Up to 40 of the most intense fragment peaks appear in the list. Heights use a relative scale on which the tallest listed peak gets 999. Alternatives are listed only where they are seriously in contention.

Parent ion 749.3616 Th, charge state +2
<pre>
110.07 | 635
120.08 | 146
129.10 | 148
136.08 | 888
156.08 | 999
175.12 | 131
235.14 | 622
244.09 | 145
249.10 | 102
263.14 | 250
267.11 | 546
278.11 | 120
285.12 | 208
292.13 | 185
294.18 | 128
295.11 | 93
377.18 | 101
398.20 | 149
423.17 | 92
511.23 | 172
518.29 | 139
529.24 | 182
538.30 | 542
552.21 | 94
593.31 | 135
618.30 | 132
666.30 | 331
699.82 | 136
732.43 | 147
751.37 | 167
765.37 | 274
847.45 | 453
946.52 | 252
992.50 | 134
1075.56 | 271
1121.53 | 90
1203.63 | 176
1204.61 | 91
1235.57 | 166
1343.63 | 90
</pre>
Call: VYNENLVHMIEH (high, 99%)
Mods: none
Bond coverage: 10 of 11
Source protein: Pre-mRNA-splicing factor SPF27 (BCAS2, O75934)
Neutral mass: 1496.709 Da
Interpreted peaks: 156.08 y_1, 285.12 y_2, 398.20 y_3, 529.24 y_4, 666.30 y_5, 765.37 y_6, 992.50 y_8, 1121.53 y_9, 1235.57 y_10, 618.30 y_10 2+, 699.82 y_11 2+, 263.14 b_2, 377.18 b_3, 267.11 y_2-H2O, 511.23 y_4-H2O, 235.14 a_2, 244.09 int. NE, 278.11 int. YN, 110.07 immonium H, 136.08 immonium Y

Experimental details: organism=Homo sapiens. Experimental condition: strain: K562; treatment: none (nuclear proteome); extract: nuclear extract, FASP digest; method: label-free, SAX fractionation; fraction: SAX pH 6. Fragmented by HCD.